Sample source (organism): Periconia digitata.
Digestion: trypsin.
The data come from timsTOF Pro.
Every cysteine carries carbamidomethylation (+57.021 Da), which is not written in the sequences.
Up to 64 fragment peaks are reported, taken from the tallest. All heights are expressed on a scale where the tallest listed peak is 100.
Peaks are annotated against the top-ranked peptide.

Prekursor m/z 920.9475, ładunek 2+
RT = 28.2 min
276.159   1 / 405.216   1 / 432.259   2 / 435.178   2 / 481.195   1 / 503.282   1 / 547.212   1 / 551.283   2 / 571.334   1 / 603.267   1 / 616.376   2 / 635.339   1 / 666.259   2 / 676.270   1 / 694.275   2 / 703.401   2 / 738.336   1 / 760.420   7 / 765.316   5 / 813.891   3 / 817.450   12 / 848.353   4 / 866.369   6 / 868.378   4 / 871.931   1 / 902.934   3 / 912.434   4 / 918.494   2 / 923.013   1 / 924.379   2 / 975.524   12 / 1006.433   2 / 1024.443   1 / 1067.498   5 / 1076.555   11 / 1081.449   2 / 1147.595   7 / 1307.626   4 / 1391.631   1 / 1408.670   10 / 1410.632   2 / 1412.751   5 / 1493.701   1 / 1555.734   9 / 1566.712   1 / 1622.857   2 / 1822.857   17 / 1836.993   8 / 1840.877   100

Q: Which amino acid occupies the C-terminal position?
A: Arginine (R)

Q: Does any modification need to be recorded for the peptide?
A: No, nothing to report.

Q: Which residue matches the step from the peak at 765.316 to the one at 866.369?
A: The peaks are 101.053 apart, matching threonine (T) with residue mass 101.048.

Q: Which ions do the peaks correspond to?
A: 276.159: y2 | 432.259: y4 | 503.282: y5 | 616.376: y6 | 703.401: y7 | 760.420: y8 | 817.450: y9 | 918.494: y10 | 975.524: y11 | 1076.555: y12 | 1147.595: y13 | 1307.626: y14 | 1408.670: y15 | 1555.734: y16 | 813.891: y17++ | 694.275: b6 | 765.316: b7 | 866.369: b8 | 1024.443: b10 | 1081.449: b11 | 676.270: b6-H2O | 848.353: b8-H2O | 1006.433: b10-H2O | 1391.631: b15-H2O | 912.434: precursor-NH3++ | 1840.877: precursor

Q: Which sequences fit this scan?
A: VDAFTCATGTGGSLAGVTR, 0.99

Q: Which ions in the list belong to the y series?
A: y2, y4, y5, y6, y7, y8, y9, y10, y11, y12, y13, y14, y15, y16 and y17.

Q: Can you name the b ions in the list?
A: b6, b7, b8, b10 and b11.

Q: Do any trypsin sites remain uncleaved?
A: It has none.